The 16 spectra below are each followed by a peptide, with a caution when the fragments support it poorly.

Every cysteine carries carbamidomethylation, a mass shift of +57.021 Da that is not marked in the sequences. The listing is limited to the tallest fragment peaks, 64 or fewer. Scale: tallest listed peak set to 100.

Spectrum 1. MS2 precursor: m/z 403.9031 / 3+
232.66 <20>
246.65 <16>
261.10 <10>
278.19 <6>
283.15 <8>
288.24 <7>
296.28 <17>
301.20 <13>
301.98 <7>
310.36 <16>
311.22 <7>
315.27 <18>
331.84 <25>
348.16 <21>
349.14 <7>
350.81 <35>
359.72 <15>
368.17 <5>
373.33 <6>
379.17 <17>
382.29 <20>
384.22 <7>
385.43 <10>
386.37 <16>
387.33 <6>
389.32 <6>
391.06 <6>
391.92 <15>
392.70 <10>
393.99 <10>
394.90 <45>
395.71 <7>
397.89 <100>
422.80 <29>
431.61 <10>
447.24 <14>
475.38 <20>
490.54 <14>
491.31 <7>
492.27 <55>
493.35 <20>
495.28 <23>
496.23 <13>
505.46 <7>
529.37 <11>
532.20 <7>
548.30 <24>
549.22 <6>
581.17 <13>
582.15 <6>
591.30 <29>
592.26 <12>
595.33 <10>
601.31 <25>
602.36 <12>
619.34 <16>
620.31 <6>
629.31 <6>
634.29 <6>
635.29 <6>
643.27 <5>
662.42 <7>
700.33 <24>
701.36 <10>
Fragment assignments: [(246.65, "b4++"), (261.10, "y3"), (296.28, "b5++"), (310.36, "y7++"), (331.84, "b6++"), (348.16, "y4"), (350.81, "y8-H2O++"), (359.72, "y8++"), (379.17, "b3"), (382.29, "b7++"), (397.89, "p-H2O+++"), (447.24, "y5"), (475.38, "b9++"), (492.27, "b4"), (493.35, "b4 isotope"), (548.30, "y6"), (549.22, "y6 isotope"), (591.30, "b5"), (592.26, "b5 isotope"), (619.34, "y7"), (620.31, "y7 isotope"), (662.42, "b6")]
Interpretation: HQLIVATVSGGK (0.99)
Molecular formula: C53H92N16O16
Cleavages seen: 7 of 11
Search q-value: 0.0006
Neutral mass: 1208.687 Da

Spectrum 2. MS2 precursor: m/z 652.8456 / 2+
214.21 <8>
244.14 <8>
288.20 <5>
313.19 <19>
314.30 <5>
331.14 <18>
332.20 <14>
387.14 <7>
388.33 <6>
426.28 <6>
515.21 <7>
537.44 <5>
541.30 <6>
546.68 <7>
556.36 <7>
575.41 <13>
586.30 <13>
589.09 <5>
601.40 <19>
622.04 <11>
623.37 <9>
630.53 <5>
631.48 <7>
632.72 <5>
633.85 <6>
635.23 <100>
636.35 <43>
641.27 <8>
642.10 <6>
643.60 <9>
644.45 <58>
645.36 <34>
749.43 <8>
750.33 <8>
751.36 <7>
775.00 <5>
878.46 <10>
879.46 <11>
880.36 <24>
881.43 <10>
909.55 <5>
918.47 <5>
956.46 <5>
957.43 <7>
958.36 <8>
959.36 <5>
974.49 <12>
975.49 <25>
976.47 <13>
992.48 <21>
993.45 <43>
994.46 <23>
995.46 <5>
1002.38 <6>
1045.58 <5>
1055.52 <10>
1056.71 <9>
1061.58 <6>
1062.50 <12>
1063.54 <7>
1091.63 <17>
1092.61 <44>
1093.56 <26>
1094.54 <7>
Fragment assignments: [(214.21, "b2"), (244.14, "y2"), (313.19, "b3"), (331.14, "y3"), (426.28, "b4"), (750.33, "y7"), (879.46, "y8"), (956.46, "b9-H2O"), (957.43, "b9-NH3"), (974.49, "b9"), (975.49, "y9-NH3"), (976.47, "y9-NH3 isotope"), (992.48, "y9"), (1061.58, "b10"), (1091.63, "y10")]
Interpretation: NVVIEQSFGSPK (0.99)
Molecular formula: C58H93N15O19
Cleavages seen: 6 of 11
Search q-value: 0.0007
Neutral mass: 1303.677 Da

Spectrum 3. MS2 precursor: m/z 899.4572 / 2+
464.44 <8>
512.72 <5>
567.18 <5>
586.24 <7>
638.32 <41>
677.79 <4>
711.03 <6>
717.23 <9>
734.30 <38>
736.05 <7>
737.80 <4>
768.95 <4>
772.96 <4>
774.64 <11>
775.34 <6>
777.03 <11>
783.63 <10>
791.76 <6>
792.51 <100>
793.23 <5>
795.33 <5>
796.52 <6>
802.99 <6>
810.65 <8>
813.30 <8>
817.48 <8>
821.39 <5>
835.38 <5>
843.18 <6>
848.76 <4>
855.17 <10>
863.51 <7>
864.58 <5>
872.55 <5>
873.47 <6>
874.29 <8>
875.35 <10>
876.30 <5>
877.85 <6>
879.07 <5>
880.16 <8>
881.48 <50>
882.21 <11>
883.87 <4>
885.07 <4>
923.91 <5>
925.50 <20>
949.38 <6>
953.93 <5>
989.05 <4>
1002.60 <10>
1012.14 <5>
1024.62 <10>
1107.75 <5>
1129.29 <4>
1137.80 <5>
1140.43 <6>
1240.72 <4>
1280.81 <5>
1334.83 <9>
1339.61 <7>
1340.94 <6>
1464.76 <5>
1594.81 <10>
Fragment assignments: [(464.44, "y4"), (774.64, "b7"), (783.63, "y14-H2O++"), (792.51, "y14++"), (796.52, "y7"), (873.47, "b8"), (925.50, "y8"), (1002.60, "b9"), (1024.62, "y9"), (1137.80, "y10"), (1334.83, "b12"), (1464.76, "b13-NH3"), (1594.81, "b14")]
Interpretation: VDPFSDLVENFAFLGK (0.99)
Molecular formula: C85H124N18O25
Cleavages seen: 7 of 15
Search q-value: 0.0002
Neutral mass: 1796.900 Da

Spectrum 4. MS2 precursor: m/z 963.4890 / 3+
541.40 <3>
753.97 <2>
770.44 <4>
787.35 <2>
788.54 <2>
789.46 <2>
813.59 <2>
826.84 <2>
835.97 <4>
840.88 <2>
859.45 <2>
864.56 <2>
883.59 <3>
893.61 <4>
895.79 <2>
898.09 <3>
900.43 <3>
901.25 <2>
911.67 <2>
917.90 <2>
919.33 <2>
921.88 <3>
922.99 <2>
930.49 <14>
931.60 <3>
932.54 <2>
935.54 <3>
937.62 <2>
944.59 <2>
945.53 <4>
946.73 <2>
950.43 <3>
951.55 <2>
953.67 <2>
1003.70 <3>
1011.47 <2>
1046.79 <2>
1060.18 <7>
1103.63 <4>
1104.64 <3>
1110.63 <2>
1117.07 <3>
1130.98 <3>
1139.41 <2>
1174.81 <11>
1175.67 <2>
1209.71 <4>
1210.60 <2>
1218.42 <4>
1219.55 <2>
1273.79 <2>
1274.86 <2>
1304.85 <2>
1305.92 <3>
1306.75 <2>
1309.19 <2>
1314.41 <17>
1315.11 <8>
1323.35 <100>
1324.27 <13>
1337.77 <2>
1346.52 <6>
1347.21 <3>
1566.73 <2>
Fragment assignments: [(541.40, "y5"), (770.44, "y7"), (835.97, "b15++"), (864.56, "b8-H2O"), (883.59, "y8"), (893.61, "b16++"), (930.49, "y17-H2O++"), (1003.70, "b18++"), (1060.18, "b19++"), (1103.63, "y10"), (1104.64, "y10 isotope"), (1117.07, "b20++"), (1174.81, "b21++"), (1209.71, "b11"), (1210.60, "b11 isotope"), (1314.41, "b24-H2O++"), (1323.35, "b24++")]
Interpretation: AIEPIKDDEVVLGQYDGYLNDPTVPK (0.99)
Molecular formula: C130H202N30O44
Cleavages seen: 8 of 25
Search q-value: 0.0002
Neutral mass: 2887.445 Da

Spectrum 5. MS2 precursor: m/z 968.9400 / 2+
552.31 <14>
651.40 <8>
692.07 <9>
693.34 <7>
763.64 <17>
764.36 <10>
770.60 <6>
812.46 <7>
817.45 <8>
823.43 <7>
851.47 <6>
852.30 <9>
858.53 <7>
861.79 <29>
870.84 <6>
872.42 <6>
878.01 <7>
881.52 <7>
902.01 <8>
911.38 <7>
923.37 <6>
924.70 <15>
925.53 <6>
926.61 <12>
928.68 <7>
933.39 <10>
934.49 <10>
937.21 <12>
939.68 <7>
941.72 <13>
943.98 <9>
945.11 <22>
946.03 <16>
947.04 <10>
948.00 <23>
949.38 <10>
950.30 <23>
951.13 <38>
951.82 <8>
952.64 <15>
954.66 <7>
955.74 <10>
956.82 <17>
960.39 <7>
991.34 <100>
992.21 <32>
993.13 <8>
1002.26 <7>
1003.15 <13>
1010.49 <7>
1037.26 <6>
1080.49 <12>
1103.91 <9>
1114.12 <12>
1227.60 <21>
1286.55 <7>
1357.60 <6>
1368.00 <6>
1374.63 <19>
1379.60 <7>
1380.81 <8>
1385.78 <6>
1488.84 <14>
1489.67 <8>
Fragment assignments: [(552.31, "y5"), (651.40, "y6"), (693.34, "b6-NH3"), (851.47, "y8"), (1080.49, "y10"), (1227.60, "y11"), (1286.55, "b11"), (1374.63, "y12"), (1385.78, "b12"), (1488.84, "y13"), (1489.67, "y13 isotope")]
Interpretation: EYGVNFFDNAEVYANGK (0.90)
Molecular formula: C88H121N21O29
Cleavages seen: 7 of 16
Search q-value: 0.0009
Neutral mass: 1935.865 Da

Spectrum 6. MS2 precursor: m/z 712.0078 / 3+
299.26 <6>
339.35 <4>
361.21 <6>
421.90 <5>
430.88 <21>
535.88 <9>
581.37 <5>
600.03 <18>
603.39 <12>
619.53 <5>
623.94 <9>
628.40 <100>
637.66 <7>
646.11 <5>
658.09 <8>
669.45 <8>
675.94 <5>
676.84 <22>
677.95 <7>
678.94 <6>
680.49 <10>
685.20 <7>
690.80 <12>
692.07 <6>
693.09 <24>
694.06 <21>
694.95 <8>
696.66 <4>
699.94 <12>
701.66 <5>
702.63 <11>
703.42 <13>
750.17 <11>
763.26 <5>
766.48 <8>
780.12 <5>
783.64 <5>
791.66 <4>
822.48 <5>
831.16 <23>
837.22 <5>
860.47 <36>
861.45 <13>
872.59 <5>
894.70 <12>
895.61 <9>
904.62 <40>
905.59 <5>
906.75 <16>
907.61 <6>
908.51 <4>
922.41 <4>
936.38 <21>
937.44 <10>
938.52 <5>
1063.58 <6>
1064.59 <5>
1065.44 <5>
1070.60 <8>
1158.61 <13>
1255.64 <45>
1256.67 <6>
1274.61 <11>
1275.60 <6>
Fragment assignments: [(430.88, "y7++"), (535.88, "y9++"), (581.37, "b8++"), (600.03, "y10++"), (603.39, "y14+++ or b4"), (693.09, "y11++"), (750.17, "b5"), (763.26, "y6"), (766.48, "y12++"), (831.16, "y13++"), (860.47, "y7"), (861.45, "y7 isotope"), (904.62, "y14++"), (906.75, "b14++"), (936.38, "b6"), (937.44, "b6 isotope"), (1070.60, "y9"), (1274.61, "b9"), (1275.60, "b9 isotope")]
Interpretation: YYM[Oxidation]EFWKPIPTNEPFR (0.99)
Molecular formula: C103H140N22O26S
Cleavages seen: 10 of 15
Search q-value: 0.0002
Neutral mass: 2133.002 Da

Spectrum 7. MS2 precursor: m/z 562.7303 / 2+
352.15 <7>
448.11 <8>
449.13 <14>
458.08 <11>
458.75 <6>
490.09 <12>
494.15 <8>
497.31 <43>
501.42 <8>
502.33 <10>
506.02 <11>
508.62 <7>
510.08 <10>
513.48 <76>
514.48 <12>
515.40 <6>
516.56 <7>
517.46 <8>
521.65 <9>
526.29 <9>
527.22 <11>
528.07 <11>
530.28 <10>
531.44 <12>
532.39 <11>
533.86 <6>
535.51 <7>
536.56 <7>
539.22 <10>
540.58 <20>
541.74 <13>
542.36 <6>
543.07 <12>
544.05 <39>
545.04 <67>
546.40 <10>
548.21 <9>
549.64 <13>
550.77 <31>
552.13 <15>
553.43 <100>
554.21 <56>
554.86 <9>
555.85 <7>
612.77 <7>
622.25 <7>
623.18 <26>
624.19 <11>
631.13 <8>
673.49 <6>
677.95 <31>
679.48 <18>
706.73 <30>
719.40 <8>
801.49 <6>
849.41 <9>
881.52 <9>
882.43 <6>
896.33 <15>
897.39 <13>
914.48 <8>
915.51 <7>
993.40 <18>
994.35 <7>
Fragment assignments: [(497.31, "y8++"), (553.43, "p-H2O++"), (677.95, "y5"), (896.33, "y7"), (993.40, "y8"), (994.35, "y8 isotope")]
Interpretation: MPSMDEQMR (0.90)
Molecular formula: C43H73N13O16S3
Cleavages seen: 3 of 8
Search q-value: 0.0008
Neutral mass: 1123.446 Da

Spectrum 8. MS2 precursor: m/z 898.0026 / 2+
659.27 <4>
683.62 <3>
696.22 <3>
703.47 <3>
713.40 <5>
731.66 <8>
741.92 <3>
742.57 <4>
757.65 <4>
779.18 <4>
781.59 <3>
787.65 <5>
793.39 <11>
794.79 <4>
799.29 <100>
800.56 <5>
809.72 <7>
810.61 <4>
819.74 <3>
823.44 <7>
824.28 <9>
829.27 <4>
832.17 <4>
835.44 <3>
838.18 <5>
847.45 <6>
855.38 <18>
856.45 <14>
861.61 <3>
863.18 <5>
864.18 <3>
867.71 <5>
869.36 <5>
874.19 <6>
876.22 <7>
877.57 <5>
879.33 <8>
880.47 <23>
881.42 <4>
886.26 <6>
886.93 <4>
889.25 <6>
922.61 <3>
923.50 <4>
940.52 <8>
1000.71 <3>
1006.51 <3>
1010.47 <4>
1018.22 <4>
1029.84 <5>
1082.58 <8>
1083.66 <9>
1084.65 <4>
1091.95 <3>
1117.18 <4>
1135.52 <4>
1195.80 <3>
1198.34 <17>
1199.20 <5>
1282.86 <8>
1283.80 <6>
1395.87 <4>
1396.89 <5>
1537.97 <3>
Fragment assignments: [(696.22, "b7-NH3"), (713.40, "b7"), (855.38, "y8"), (922.61, "b9-H2O"), (923.50, "b9-NH3"), (940.52, "b9"), (1082.58, "y10"), (1195.80, "y11"), (1282.86, "y12"), (1283.80, "y12 isotope"), (1395.87, "y13")]
Interpretation: ADNVLSLNIPLEAAINK (0.90)
Molecular formula: C79H135N21O26
Cleavages seen: 5 of 16
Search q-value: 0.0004
Neutral mass: 1793.991 Da

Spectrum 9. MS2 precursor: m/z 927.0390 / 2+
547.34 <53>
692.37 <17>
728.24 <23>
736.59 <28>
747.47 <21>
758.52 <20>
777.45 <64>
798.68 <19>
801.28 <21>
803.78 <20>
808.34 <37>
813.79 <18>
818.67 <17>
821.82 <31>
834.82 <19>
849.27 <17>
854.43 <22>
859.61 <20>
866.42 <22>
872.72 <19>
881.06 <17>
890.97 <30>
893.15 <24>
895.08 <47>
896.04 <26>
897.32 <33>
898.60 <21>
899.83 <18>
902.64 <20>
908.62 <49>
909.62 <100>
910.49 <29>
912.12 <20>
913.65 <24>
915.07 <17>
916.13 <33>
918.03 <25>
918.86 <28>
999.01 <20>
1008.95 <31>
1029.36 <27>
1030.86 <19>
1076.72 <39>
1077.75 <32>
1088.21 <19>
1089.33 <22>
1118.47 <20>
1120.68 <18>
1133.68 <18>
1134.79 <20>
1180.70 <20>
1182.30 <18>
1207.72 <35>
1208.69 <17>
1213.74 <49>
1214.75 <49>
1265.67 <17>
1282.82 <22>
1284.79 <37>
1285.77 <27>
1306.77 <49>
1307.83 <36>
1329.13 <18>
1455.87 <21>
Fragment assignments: [(547.34, "y5"), (728.24, "y14++"), (777.45, "b8"), (872.72, "y8"), (898.60, "y17++"), (918.03, "p-H2O++"), (1076.72, "y10"), (1077.75, "y10 isotope"), (1207.72, "b12"), (1208.69, "b12 isotope"), (1213.74, "y11"), (1284.79, "y12"), (1285.77, "y12 isotope"), (1306.77, "b13"), (1307.83, "b13 isotope")]
Interpretation: GIEVGLAHGFLLVGPFVK (0.99)
Molecular formula: C90H141N21O21
Cleavages seen: 8 of 17
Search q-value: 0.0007
Neutral mass: 1852.063 Da

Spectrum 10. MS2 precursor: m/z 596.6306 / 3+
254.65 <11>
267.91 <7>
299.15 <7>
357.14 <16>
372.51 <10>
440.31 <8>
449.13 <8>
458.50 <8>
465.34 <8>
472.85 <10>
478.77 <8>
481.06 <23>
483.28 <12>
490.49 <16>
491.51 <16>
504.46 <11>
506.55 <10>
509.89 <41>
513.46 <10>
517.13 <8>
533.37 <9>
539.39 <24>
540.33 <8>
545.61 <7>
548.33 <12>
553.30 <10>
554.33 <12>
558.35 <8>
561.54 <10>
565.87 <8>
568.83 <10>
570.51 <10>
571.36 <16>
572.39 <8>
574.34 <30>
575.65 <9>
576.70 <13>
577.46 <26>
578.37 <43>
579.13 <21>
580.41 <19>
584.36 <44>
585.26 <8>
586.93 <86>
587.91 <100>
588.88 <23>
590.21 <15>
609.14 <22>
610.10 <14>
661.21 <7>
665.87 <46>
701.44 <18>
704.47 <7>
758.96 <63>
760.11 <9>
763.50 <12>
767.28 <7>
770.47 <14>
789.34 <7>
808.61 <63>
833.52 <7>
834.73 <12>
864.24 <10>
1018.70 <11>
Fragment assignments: [(440.31, "b5-H2O"), (509.89, "y9++"), (553.30, "b6-H2O"), (571.36, "b6"), (572.39, "b6 isotope"), (609.14, "y11++"), (665.87, "y12++"), (701.44, "y13++"), (758.96, "y14++"), (770.47, "b8"), (789.34, "y7-H2O"), (808.61, "y15++")]
Interpretation: ATVDAIAKPNSDENTNK (0.90)
Molecular formula: C73H122N22O30
Cleavages seen: 6 of 16
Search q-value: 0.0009
Neutral mass: 1786.870 Da

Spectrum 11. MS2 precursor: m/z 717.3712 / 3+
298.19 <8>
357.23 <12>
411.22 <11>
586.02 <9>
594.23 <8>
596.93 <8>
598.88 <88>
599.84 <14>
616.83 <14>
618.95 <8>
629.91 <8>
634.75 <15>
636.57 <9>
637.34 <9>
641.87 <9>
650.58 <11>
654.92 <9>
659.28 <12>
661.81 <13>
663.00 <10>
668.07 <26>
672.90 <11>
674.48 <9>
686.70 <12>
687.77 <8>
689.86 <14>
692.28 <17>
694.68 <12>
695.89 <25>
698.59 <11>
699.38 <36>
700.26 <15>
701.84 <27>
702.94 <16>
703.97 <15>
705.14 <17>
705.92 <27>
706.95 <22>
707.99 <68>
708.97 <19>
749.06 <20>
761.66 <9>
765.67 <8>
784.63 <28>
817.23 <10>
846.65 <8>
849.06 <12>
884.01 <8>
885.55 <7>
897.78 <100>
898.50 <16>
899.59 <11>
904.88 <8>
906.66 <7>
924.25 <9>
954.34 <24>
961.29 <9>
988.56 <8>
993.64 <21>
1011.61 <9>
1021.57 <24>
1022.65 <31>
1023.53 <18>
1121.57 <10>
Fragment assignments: [(357.23, "b3"), (598.88, "y17+++"), (634.75, "y12++"), (637.34, "b6-NH3"), (692.28, "y13++"), (749.06, "y14++"), (784.63, "y15++"), (849.06, "y16++"), (897.78, "y17++"), (898.50, "y8"), (899.59, "y8 isotope"), (954.34, "y18++"), (993.64, "b19-H2O++ or y9-H2O"), (1011.61, "y9 or y19++")]
Interpretation: QDLPEALDDAAITEALSLHK (0.99)
Molecular formula: C93H152N24O34
Cleavages seen: 8 of 19
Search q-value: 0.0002
Neutral mass: 2149.092 Da

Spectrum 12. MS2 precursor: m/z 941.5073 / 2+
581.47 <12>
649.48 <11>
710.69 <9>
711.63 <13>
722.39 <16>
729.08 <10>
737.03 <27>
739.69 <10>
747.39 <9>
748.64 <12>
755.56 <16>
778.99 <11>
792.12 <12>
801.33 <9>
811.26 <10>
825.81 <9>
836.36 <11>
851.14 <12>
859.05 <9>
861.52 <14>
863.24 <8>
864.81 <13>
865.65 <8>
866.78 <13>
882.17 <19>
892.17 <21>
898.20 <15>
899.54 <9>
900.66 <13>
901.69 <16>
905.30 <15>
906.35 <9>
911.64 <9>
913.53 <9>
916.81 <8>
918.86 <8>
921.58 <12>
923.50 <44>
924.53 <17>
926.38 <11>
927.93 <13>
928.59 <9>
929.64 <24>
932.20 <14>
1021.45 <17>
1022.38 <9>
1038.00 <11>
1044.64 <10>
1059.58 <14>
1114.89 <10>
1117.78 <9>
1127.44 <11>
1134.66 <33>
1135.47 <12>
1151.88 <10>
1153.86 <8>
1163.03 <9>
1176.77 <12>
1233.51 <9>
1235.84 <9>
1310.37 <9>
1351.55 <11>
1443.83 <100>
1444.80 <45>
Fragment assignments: [(649.48, "b6"), (748.64, "b7"), (778.99, "y14++"), (861.52, "b8"), (892.17, "y16++"), (1021.45, "y9"), (1022.38, "y9 isotope"), (1134.66, "y10"), (1135.47, "y10 isotope"), (1233.51, "y11"), (1443.83, "y13"), (1444.80, "y13 isotope")]
Interpretation: VPELPLVLDDTVESVEK (0.90)
Molecular formula: C84H140N18O30
Cleavages seen: 6 of 16
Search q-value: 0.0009
Neutral mass: 1881.000 Da

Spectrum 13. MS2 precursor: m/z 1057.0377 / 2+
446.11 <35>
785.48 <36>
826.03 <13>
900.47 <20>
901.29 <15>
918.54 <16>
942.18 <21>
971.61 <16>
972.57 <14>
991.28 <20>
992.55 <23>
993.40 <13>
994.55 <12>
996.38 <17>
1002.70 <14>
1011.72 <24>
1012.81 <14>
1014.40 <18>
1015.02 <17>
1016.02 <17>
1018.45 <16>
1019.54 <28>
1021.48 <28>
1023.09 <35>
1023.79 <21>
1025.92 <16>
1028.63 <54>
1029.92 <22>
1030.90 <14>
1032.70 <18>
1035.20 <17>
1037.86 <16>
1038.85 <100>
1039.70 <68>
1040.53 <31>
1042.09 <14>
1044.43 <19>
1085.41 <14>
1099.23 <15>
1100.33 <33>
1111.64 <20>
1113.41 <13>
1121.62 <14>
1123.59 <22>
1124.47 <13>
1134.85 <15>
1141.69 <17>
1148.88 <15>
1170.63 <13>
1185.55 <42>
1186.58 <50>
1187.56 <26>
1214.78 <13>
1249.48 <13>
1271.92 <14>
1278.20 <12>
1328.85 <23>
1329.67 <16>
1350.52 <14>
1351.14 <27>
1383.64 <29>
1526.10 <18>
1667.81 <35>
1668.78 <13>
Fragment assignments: [(446.11, "y4"), (785.48, "y7"), (900.47, "y8"), (971.61, "y9"), (1028.63, "y10"), (1085.41, "b10"), (1123.59, "y11-H2O"), (1124.47, "y11-H2O isotope"), (1141.69, "y11"), (1328.85, "b13"), (1329.67, "b13 isotope"), (1383.64, "y13"), (1667.81, "b16"), (1668.78, "b16 isotope")]
Interpretation: QNSVSTLIELGADPEIPDSK (0.90)
Molecular formula: C90H149N23O35
Cleavages seen: 7 of 19
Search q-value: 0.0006
Neutral mass: 2112.061 Da

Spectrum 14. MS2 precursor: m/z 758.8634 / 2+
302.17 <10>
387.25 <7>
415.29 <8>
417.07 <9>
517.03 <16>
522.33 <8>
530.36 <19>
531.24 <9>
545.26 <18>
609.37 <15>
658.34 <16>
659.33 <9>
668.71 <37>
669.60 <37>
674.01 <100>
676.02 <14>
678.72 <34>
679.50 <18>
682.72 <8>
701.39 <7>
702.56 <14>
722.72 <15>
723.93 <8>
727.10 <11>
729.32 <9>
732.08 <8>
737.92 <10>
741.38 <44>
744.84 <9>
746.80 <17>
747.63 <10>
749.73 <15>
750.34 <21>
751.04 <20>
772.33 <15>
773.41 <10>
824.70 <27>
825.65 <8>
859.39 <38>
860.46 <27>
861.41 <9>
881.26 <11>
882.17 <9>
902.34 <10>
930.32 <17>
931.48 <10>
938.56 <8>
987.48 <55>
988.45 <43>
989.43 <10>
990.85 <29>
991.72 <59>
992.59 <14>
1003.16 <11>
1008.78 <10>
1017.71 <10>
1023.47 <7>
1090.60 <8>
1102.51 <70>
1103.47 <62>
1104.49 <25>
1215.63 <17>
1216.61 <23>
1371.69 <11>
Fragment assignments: [(302.17, "b3"), (387.25, "a4"), (415.29, "b4"), (522.33, "y4"), (530.36, "b5"), (531.24, "b5 isotope"), (609.37, "y5"), (658.34, "b7"), (659.33, "b7 isotope"), (674.01, "y12++"), (702.56, "y13++"), (749.73, "p-H2O++"), (772.33, "y6"), (859.39, "y7"), (930.32, "y8"), (931.48, "y8 isotope"), (987.48, "y9"), (988.45, "y9 isotope"), (1102.51, "y10"), (1103.47, "y10 isotope"), (1215.63, "y11")]
Interpretation: LGMIDGASYSMLMK (0.99)
Molecular formula: C65H109N15O20S3
Cleavages seen: 10 of 13
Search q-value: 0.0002
Neutral mass: 1515.712 Da

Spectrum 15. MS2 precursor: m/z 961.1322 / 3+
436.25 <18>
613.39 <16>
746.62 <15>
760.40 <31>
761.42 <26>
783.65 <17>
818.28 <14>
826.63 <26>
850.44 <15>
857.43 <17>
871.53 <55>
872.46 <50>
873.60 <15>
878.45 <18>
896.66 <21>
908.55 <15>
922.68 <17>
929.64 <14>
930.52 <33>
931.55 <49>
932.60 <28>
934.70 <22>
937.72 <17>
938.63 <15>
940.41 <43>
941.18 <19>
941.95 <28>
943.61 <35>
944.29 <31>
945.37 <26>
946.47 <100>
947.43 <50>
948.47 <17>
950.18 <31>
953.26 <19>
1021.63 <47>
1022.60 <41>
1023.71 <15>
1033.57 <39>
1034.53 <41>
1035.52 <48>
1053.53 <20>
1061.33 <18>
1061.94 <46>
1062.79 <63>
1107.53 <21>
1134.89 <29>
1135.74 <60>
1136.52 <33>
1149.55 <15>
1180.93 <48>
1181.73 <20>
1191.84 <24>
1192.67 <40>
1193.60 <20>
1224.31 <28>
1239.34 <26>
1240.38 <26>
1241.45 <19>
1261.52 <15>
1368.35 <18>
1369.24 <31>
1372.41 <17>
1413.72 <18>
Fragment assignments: [(436.25, "y4"), (613.39, "b6"), (760.40, "b7"), (878.45, "y8"), (946.47, "b9"), (947.43, "b9 isotope"), (1061.94, "y21++"), (1134.89, "y22++"), (1191.84, "y23++"), (1368.35, "b27++")]
Interpretation: AAEEVIFGEPEVTTGASSDLQQVSSMAK (0.90)
Molecular formula: C122H197N31O47S
Cleavages seen: 7 of 27
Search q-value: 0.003
Neutral mass: 2880.375 Da

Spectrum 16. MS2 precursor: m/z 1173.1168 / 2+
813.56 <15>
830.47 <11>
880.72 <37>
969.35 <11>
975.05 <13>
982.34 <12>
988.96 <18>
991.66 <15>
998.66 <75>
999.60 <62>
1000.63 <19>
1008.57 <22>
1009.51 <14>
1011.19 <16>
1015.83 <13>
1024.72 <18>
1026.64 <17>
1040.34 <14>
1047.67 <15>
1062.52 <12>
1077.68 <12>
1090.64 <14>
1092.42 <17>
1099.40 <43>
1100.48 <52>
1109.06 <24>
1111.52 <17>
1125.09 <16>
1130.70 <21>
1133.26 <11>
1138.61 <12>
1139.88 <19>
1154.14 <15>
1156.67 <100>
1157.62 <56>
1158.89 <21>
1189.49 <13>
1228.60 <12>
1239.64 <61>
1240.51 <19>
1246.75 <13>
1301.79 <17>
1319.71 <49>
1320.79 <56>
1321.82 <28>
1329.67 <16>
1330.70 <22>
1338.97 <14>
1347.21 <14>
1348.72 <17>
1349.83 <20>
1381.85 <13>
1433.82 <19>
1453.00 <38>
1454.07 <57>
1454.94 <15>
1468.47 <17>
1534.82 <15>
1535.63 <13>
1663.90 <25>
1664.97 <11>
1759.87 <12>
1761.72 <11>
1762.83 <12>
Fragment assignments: [(998.66, "y9"), (1008.57, "b11-H2O"), (1009.51, "b11-H2O isotope"), (1026.64, "b11"), (1099.40, "y10"), (1138.61, "y11-H2O"), (1156.67, "y11"), (1157.62, "y11 isotope"), (1189.49, "b12"), (1228.60, "b13-H2O"), (1246.75, "b13"), (1319.71, "y12"), (1329.67, "b14-H2O")]
Interpretation: IAEAGAAVETLYGTPQDIEGVIK (0.60)
Neutral mass: 2344.219 Da

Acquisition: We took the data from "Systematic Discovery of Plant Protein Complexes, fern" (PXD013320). The sample analysed here came from Ceratopteris richardii. Digest: trypsin. Mass spectrometer: Orbitrap Fusion. Low-resolution MS/MS; allow 0.5 m/z on fragment masses.